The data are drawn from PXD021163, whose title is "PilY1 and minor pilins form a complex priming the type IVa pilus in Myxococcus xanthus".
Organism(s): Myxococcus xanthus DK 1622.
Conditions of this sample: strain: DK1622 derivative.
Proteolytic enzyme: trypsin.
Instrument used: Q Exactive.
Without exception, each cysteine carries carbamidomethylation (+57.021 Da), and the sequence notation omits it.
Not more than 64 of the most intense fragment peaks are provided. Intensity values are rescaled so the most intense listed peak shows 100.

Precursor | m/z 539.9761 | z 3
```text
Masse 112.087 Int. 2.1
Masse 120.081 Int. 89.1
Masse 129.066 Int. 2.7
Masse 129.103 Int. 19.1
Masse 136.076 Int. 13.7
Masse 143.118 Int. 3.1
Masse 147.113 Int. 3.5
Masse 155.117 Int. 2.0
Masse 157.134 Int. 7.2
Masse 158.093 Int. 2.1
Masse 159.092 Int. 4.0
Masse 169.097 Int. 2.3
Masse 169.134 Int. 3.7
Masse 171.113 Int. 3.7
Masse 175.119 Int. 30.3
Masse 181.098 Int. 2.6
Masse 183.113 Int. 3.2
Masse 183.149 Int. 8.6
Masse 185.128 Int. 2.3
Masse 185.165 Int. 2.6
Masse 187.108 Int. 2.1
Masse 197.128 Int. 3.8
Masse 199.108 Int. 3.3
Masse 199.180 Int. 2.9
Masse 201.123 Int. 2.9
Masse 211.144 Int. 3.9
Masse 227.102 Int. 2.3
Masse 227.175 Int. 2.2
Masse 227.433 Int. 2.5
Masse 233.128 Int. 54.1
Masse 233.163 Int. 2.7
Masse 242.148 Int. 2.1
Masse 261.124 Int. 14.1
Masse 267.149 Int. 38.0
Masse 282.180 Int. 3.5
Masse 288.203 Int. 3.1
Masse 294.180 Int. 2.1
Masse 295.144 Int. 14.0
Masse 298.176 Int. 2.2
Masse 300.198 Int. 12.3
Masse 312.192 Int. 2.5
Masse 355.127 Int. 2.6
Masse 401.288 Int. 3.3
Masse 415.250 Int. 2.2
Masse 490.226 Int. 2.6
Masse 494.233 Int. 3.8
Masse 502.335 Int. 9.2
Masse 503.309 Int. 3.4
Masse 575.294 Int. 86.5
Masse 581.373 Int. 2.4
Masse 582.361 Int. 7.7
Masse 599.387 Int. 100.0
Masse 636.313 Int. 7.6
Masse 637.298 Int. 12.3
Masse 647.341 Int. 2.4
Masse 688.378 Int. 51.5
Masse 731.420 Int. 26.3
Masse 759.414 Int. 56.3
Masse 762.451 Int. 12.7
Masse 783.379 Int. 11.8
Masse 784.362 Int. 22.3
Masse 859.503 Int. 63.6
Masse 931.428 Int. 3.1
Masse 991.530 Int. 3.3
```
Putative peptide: RFGVDLAPYPTLLR (confidence 99%)
Modified residues: none
Calculated monoisotopic mass: 1616.9039 Da
Share of listed intensity explained: 77%
Cleavages seen: 9 of 13
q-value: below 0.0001
Source protein: Maleylacetoacetate isomerase (maiA, Q1CYQ1)
Measured neutral mass: 1616.906 Da
Order not fixed by the main ion series: R1-D5
Interpreted peaks: imm R-NH3 (112.087); imm F (120.081); imm Y (136.076); internal-LA-CO (157.134); y1-NH3 (158.093); internal-AP (169.097); internal-PT-CO (171.113); y1 (175.119); internal-PT-H2O (181.098); internal-LA (185.128); internal-PT (199.108); internal-LL-CO (199.180); internal-LL (227.175); internal-PY-CO (233.128); internal-PY (261.124); internal-LAP (282.180); y2 (288.203); internal-PTL-H2O (294.180); y5(2+) (300.198); internal-PTL (312.192); y3 (401.288); y4 (502.335); b5 (575.294); y5-H2O (581.373); y5-NH3 (582.361); y5 (599.387); b6 (688.378); a7 (731.420); b7 (759.414); y6 (762.451); y7 (859.503)